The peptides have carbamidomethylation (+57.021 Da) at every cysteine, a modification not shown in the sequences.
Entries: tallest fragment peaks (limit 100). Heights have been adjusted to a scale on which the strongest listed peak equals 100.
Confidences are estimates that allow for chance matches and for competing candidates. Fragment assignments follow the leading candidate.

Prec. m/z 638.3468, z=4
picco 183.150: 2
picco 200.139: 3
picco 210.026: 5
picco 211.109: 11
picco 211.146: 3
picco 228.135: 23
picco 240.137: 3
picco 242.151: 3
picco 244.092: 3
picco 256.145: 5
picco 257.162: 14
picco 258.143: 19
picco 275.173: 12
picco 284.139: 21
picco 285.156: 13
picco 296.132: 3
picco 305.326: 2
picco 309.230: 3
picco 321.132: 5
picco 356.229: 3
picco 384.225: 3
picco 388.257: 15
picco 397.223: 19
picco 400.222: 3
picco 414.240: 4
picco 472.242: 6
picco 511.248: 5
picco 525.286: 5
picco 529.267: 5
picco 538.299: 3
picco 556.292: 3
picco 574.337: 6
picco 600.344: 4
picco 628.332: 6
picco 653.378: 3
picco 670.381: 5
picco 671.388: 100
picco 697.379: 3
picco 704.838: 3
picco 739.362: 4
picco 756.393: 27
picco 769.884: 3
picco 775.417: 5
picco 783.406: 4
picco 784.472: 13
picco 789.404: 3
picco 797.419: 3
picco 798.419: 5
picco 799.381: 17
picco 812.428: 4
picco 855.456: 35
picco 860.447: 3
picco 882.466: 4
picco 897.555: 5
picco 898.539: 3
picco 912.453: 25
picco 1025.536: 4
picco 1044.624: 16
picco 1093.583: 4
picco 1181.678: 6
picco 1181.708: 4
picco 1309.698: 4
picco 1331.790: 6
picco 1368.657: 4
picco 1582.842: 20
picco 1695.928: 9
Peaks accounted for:
275.173: y2 +QK
388.257: y3 +L
574.337: y4 +W
671.388: y5 +P
784.472: y6 +I
897.555: y7 +L
1044.624: y8 +F
1181.678: y9 +H
670.381: y11++ +GT
1582.842: y13 +NE
1695.928: y14 +I
228.135: b2 +VQ
285.156: b3 +G
384.225: b4 +V
756.393: b7 +KDE
855.456: b8 +V
258.143: y2-NH3
783.406: y13-NH3++
211.109: b2-NH3
739.362: b7-NH3
200.139: a2
257.162: a3
356.229: a4
183.150: int(IP-CO)
211.146: int(IP)
242.151: int(LQ)
244.092: int(NE)
256.145: int(PW-CO)
284.139: int(PW)
397.223: int(IPW)
400.222: int(GVKD)
472.242: int(VKDE)
525.286: int(PWLQ)
Candidates, best first:
1) VQGVKDEVINEGTHFLIPWLQK	99%
Elemental formula: C118H184N30O33; Precursor mass error: -2.4 ppm; Cleavages seen: 15 of 21; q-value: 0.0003; From protein: Prohibitin (BJF96_g2641, A0A2J8DCQ2); Position in protein: 41-62; Protein's organism: Verticillium dahliae; Precursor neutral mass: 2549.358 Da

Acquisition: The sample derives from Verticillium dahliae JR2. Conditions of this sample: strain: JR2; material: mycelium; medium: potato dextrose medium; time: 72 h growth; extract: GFP-Trap affinity pull-down. Proteins were cut into peptides with trypsin. Instrument for these spectra: Q Exactive HF. These are deconvoluted peaks, so an ion of higher charge, the precursor included, can appear at its 1+ m/z.